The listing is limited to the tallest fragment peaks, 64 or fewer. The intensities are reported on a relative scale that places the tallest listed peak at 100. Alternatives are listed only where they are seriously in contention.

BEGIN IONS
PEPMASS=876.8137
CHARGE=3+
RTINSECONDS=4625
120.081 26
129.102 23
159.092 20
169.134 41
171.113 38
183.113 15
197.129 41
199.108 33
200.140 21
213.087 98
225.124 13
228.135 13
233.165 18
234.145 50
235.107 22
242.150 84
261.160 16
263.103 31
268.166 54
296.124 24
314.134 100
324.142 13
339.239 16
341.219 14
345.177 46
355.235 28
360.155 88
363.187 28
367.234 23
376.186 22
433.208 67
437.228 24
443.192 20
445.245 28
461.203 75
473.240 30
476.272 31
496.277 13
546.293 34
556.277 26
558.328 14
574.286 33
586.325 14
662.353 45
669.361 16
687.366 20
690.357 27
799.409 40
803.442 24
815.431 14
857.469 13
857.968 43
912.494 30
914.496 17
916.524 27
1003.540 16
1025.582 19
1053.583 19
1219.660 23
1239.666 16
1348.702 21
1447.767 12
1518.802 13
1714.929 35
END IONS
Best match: TPDFILQVPVAVEGHIIHWIESK
Assignment confidence: 0.99
PTMs: none | Calculated monoisotopic mass: 2627.4112 Da | Error: +3.1 ppm | Taxon: Homo sapiens | Measured neutral mass: 2627.419 Da | Residues the ladder does not order: T1-P2, P9-V10, G14-H15, S22-K23
Fragment assignments: 234.15: y2 | 363.19: y3 | 476.27: y4 | 662.35: y5 | 799.41: y6 | 912.49: y7 | 1025.58: y8 | 1219.66: y10 | 1348.70: y11 | 1447.77: y12 | 1518.80: y13 | 1714.93: y15 | 857.97: y15++ | 199.11: b2 | 314.13: b3 | 461.20: b4 | 574.29: b5 | 687.37: b6 | 815.43: b7 | 914.50: b8 | 129.10: y1-H2O | 345.18: y3-H2O | 296.12: b3-H2O | 443.19: b4-H2O | 556.28: b5-H2O | 669.36: b6-H2O | 171.11: a2 | 433.21: a4 | 546.29: a5 | 169.13: internal VP-CO | 197.13: internal VP | 200.14: internal QV-CO | 213.09: internal PD | 228.14: internal QV | 233.17: internal FI-CO | 235.11: internal DF-CO | 242.15: internal LQ | 261.16: internal FI | 263.10: internal DF | 268.17: internal PVA | 341.22: internal LQV | 355.24: internal ILQ | 360.16: internal PDF | 367.23: internal VPVA | 376.19: internal DFI | 437.23: internal IHW | 473.24: internal PDFI | 496.28: internal PVAVE | 586.33: internal PDFIL | 120.08: imm(F) | 159.09: imm(W)

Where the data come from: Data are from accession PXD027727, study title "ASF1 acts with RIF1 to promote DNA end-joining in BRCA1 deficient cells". This sample is of Homo sapiens origin. Conditions of this sample: strain: HEK293T; material: cells; genotype: overexpression of SFB-tagged ASF1B; treatment: bait: SFB-ASF1B; extract: tandem affinity purification. Proteolysis: trypsin. Run on Q Exactive HF, fragmented with HCD.